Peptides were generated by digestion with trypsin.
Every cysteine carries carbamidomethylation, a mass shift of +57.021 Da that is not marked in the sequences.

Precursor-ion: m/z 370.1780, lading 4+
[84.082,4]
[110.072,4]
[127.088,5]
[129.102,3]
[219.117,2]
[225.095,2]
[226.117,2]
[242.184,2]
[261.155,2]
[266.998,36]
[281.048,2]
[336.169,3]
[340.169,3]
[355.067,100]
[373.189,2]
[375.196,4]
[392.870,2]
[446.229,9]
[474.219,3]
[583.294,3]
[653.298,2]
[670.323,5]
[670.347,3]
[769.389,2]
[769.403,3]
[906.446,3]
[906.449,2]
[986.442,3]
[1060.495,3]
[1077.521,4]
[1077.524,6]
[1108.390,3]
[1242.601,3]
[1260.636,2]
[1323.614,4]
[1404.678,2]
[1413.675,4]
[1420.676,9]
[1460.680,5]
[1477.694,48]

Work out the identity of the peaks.
- 261.16: y2
- 375.20: y3
- 446.23: y4
- 583.29: y5
- 670.32: y6
- 769.39: y7
- 906.45: y8
- 1077.52: y10
- 392.87: y11^3
- 1323.61: y12
- 1420.68: y13
- 474.22: y13^3
- 129.10: y1-H2O
- 653.30: y6-NH3
- 1060.50: y10-NH3
- 127.09: a2
- 1477.69: prec
- 110.07: imm(H)

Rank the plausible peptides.
GPM(+15.99)VGNHVSHANNK 99%

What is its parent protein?
Large ribosomal subunit protein bL28 (rpmB, A0A086RV70, Helicobacter pylori), residues 11 to 24.

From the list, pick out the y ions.
y2, y3, y4, y5, y6, y7, y8, y10, y11, y12 and y13.